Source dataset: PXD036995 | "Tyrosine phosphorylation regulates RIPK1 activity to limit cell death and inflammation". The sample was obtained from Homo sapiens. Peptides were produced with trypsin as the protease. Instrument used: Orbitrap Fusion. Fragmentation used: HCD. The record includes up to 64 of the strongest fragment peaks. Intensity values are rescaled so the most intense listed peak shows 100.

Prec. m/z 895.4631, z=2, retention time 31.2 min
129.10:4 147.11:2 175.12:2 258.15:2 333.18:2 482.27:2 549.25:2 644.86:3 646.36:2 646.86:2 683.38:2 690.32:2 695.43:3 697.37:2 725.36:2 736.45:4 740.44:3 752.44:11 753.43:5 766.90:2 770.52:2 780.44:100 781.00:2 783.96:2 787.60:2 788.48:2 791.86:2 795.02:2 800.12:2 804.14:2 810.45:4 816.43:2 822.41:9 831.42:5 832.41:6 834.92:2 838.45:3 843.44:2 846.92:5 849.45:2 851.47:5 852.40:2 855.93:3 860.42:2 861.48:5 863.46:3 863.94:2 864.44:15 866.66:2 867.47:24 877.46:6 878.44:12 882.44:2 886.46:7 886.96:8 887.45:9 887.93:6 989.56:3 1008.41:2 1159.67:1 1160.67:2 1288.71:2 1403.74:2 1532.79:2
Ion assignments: 147.11: y_1; 333.18: y_3; 549.25: y_5; 861.48: y_8; 989.56: y_9; 1159.67: y_11; 1288.71: y_12; 644.86: y_12 2+; 1403.74: y_13; 1532.79: y_14; 766.90: y_14 2+; 816.43: y_15 2+; 258.15: b_3; 822.41: b_16 2+; 129.10: y_1-H2O; 843.44: y_16-NH3 2+; 886.46: parent-H2O 2+; 886.96: parent-NH3 2+; 1160.67: y_11 M+1
Sequence: SAVEDEGLKGK[Methyl]ISEADK - moderate
Precursor neutral mass: 1788.912 Da